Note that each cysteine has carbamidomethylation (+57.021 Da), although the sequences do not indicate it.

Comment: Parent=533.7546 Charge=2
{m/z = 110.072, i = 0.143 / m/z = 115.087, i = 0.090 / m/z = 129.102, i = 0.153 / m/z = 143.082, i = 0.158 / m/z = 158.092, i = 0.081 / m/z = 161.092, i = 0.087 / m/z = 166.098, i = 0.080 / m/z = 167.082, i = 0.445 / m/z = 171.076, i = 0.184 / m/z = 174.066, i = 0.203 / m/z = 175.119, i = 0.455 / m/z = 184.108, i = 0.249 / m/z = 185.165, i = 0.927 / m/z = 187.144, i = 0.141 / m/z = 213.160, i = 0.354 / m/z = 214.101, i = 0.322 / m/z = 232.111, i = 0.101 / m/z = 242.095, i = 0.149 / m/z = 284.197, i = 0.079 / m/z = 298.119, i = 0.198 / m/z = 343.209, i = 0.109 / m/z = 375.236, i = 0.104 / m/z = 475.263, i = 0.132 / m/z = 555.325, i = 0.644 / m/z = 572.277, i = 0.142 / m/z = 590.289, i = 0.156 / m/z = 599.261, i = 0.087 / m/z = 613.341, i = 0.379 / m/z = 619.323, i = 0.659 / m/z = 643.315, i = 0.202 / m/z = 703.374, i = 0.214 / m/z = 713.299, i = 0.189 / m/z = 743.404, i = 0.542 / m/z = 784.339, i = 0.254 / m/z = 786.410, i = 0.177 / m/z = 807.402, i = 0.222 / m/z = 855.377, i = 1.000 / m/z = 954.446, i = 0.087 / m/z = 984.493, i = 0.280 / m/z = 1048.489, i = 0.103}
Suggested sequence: QMSTPM(ox)TVR [moderate, 75%]; QMSTPM(ox)SIR [very low, 5%]
Measured neutral mass: 1065.495 Da
Annotation (best match): 619.323: y5; 555.325: y5-CH4SO; 743.404: y7-CH4SO; 175.119: y1; 807.402: y7; 242.095: b2-H2O; 375.236: y3; 232.111: a2; 158.092: y1-NH3

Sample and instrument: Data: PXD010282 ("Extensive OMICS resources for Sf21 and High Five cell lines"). Organisms in this study: Spodoptera frugiperda and Trichoplusia ni. The sample: strain: Sf21; material: cells; extract: tryptic peptides, high pH reversed-phase prefractionated; method: MaxQuant Andromeda peak list, HCD FTMS. Proteins were subjected to digestion with trypsin. Charge deconvolution was applied to those fragments whose charge was readable.